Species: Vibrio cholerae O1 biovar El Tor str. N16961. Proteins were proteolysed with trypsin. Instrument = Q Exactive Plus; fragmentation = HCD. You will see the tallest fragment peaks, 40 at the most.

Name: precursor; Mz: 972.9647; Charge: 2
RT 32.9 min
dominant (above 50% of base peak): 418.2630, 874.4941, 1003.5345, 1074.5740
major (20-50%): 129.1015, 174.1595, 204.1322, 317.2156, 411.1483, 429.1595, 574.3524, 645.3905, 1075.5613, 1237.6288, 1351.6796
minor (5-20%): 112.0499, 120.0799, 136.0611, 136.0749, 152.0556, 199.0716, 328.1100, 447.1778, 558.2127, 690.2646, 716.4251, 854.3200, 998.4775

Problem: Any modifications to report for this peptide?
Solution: No modification to report.

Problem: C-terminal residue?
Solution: Lysine (K).

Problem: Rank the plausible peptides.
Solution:
- ESETFNYAEGTAAGVTLGK, 0.99

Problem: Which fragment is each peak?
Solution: 1074.57 = y12+; 874.49 = y10+; 1003.53 = y11+; 418.26 = y4+; 574.35 = y6+; 129.10 = y1-H2O+; 645.39 = y7+; 1237.63 = y13+; 429.16 = b4-H2O+; 1351.68 = y14+; 204.13 = y2+; 317.22 = y3+; 120.08 = imm F; 716.43 = y8+; 328.11 = b3-H2O+; 690.26 = b6-H2O+; 854.32 = b7-NH3+; 199.07 = b2-H2O+; 136.07 = imm Y